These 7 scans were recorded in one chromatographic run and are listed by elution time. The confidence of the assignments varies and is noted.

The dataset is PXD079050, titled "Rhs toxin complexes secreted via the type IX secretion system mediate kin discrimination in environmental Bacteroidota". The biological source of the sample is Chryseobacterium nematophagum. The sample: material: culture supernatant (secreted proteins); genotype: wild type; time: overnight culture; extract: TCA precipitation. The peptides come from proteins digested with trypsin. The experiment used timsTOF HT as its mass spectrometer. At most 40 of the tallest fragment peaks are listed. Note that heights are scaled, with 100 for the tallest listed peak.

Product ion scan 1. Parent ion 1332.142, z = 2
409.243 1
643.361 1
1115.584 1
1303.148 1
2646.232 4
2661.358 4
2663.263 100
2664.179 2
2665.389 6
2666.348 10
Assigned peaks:
409.243: y(3) +YVK
643.361: y(5) +PH
1115.584: y(10)
2663.263: p
Best match: MINVDTISNDGSDSVLNTGSPHYVK (prob. 0.60); alternatively something else (prob. 0.40)

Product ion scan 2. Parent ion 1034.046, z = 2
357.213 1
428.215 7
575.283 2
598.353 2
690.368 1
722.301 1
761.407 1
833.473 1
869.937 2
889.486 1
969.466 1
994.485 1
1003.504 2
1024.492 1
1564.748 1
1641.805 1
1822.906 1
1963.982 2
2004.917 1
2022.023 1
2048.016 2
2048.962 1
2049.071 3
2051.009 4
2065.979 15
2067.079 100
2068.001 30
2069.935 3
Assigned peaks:
690.368: y(6)
357.213: b(3) +DKI
598.353: b(5) +QL
761.407: b(6) +Y
889.486: b(7) +Q
1003.504: b(8) +N
2067.079: p
Best match: DKIQLYQNQVFVTDEVK (prob. 0.90)
Explained intensity: 57% | Bonds covered: 6 of 16

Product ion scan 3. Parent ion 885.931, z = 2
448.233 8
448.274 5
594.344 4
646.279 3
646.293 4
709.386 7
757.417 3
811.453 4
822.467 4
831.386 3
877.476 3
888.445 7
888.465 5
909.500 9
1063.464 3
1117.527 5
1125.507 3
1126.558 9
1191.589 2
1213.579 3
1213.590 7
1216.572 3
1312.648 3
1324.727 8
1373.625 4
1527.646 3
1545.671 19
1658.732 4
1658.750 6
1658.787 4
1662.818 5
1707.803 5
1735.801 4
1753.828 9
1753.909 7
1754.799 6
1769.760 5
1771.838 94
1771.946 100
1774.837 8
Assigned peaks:
448.274: y(4)
709.386: y(6) +NF
822.467: y(7) +L
909.500: y(8) +S
1126.558: y(10) +GC[Carbamidomethyl]
1213.590: y(11) +S
1373.625: y(12) +C[Carbamidomethyl]
1527.646: y(14)-NH3
Best match: LLGNC[Carbamidomethyl]SGC[Carbamidomethyl]SLNFSTLK (prob. 0.90)
Explained intensity: 12% | Bonds covered: 7 of 15

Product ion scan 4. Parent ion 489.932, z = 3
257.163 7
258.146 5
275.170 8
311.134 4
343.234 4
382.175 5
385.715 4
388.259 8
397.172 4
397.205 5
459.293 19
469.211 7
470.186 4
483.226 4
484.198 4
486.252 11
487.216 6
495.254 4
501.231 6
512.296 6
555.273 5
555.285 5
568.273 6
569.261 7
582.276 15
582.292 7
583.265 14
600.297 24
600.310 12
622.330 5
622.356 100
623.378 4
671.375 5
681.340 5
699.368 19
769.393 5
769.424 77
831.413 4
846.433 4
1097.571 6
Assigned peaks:
275.170: y(2) +QK
388.259: y(3) +I
459.293: y(4) +A
622.356: y(5) +Y
769.424: y(6) +F
1097.571: y(9) +DNV
258.146: b(3) +VSA
486.252: b(5) +ID
600.297: b(6) +N
699.368: b(7) +V
846.433: b(8) +F
582.292: b(6)-H2O
583.265: b(6)-NH3
671.375: a(7)
382.175: int. FYA
Best match: VSAIDNVFYAIQK (prob. 0.99)
Explained intensity: 69% | Bonds covered: 9 of 12

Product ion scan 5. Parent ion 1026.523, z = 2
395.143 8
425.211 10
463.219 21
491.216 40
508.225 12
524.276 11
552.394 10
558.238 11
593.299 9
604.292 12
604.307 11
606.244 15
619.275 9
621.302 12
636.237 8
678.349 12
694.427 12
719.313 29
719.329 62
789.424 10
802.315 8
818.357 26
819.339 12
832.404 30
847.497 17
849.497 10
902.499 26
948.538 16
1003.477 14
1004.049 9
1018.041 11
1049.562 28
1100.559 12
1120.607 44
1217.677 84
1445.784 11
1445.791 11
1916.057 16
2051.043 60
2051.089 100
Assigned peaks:
789.424: y(7)
902.499: y(8) +L
1049.562: y(9) +F
1120.607: y(10) +A
558.238: b(5)
819.339: b(7) +NF
1003.477: b(9) +IA
802.315: b(7)-NH3
Best match: IAEDENFIAFLDAM[Oxidation]PLVK (prob. 0.90)
Explained intensity: 17% | Bonds covered: 6 of 17

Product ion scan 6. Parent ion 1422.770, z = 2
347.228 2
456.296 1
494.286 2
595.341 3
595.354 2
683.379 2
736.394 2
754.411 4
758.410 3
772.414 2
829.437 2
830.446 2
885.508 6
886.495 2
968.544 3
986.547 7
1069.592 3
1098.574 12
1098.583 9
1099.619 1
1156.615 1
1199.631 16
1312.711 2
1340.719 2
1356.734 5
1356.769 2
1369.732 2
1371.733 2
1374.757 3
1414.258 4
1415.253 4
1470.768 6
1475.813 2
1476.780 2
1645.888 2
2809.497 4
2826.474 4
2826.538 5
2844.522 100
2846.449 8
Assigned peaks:
347.228: y(3) +TVK
595.341: y(5) +TF
758.410: y(6) +Y
829.437: y(7) +A
1098.583: y(10) +PAT
1199.631: y(11) +T
1312.711: y(12) +L
1369.732: y(13) +G
1470.768: y(14) +T
772.414: b(9)
885.508: b(10) +L
986.547: b(11) +T
1374.757: b(15)
1475.813: b(16) +T
1645.888: b(18) +GL
683.379: b(8)-H2O
754.411: b(9)-H2O
968.544: b(11)-H2O
1069.592: b(12)-H2O
1156.615: b(13)-H2O
1356.734: b(15)-H2O
1414.258: p-NH3++
2844.522: p
830.446: y(7) isotope
Best match: GATLIGSTALTTSTVTGLTPATAYTFTVK (prob. 0.90)
Explained intensity: 78% | Bonds covered: 12 of 28

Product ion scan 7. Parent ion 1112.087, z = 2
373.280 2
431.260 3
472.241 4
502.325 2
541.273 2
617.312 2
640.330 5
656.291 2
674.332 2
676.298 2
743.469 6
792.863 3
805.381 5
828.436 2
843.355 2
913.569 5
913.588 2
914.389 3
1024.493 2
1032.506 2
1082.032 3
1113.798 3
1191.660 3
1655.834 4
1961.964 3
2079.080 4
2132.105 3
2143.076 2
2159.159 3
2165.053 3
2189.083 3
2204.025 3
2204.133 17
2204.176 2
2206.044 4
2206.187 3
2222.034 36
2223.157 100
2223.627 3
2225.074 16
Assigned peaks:
373.280: y(3) +ILK
502.325: y(4) +E
743.469: y(6) +LQ
913.569: y(8) +AV
1191.660: y(10) +DY
472.241: b(5)
805.381: b(8) +SVM[Oxidation]
1032.506: b(10) +NI
640.330: b(7)-H2O
2223.157: p
Best match: AATDISVM[Oxidation]NIDYAVLQEILK (prob. 0.90)
Explained intensity: 48% | Bonds covered: 7 of 19